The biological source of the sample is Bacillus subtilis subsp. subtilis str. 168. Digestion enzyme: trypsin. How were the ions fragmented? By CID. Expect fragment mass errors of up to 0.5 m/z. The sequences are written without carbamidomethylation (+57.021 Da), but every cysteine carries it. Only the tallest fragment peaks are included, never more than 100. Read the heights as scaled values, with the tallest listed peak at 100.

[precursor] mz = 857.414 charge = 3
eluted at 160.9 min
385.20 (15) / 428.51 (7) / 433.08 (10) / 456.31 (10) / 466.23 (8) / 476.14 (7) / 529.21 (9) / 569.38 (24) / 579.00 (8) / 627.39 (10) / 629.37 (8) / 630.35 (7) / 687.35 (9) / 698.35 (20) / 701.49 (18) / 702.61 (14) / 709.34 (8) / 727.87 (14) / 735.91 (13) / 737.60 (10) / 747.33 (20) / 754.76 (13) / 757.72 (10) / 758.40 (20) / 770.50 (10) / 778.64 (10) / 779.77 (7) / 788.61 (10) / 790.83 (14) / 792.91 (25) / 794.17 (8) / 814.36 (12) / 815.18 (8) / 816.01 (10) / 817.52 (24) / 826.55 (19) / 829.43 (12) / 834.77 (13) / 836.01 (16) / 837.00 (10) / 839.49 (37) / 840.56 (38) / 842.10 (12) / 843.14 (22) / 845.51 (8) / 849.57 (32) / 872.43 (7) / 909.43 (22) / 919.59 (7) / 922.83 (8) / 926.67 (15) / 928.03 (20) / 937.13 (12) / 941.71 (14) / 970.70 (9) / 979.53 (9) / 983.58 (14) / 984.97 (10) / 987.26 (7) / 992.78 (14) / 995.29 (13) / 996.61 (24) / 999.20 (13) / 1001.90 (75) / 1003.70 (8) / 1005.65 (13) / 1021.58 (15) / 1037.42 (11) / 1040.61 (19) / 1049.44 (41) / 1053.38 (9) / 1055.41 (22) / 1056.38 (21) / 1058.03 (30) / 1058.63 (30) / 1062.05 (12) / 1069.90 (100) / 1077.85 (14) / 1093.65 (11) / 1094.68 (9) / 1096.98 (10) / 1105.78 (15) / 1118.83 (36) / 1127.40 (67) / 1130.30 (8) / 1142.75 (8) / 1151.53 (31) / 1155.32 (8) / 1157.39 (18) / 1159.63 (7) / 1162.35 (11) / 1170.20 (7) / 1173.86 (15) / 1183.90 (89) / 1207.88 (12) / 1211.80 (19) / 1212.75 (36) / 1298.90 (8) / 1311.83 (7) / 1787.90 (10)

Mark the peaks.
{"y4": 433.08, "y13^2": 758.40, "y16^2": 937.13, "y17^2": 1001.90, "y18^2": 1058.03, "y19^2": 1093.65, "y21^2": 1207.88, "b3": 385.20, "b4": 456.31, "b5": 569.38, "b6": 698.35, "b9": 1055.41, "b15": 1787.90, "b18^2": 1069.90, "b19^2": 1127.40, "b20^2": 1183.90, "y6-NH3": 629.37, "b9-H2O": 1037.42}

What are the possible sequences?
  [Carbamyl]-LIDALEDLEDVQQVYHNVDLGE (prob. 0.90)

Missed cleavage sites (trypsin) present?
Missed cleavages: none.

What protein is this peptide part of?
Probable transcriptional regulatory protein YeeI (yeeI, O31509), residues 218 to 239.

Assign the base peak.
The identity of the m/z 1069.90 peak is b18^2: the first 18 residues (LIDALEDLEDVQQVYHNV), charge 2+.

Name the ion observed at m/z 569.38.
The ion observed at m/z 569.38 is b5. It represents the first 5 residues (LIDAL), charge 1+.